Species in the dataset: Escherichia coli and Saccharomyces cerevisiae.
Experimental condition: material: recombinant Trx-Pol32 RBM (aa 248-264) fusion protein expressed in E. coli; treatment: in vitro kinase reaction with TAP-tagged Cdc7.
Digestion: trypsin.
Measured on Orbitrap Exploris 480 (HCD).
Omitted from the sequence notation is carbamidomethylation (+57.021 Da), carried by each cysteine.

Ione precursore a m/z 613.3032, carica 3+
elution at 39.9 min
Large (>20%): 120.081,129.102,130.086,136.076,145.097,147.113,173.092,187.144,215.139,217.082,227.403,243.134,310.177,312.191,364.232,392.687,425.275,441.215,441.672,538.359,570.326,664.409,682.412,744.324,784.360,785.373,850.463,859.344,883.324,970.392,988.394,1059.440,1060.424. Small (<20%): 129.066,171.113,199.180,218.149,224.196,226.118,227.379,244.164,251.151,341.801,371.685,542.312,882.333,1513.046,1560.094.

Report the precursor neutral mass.
First m/z − 1.00728, then × 3: 1836.888 Da.

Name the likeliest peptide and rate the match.
TPLIISGPAEDSSEMYK [high, 98%]

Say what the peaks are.
147.113 -> y1 | 310.177 -> y2 | 441.215 -> y3 | 744.324 -> y6 | 859.344 -> y7 | 988.394 -> y8 | 1059.440 -> y9 | 312.191 -> b3 | 425.275 -> b4 | 538.359 -> b5 | 682.412 -> b7 | 129.102 -> y1-18 | 130.086 -> y1-17 | 970.392 -> y8-18 | 664.409 -> b7-18 | 171.113 -> a2 | 217.082 -> int(SE) | 226.118 -> int(GPA) | 136.076 -> imm Y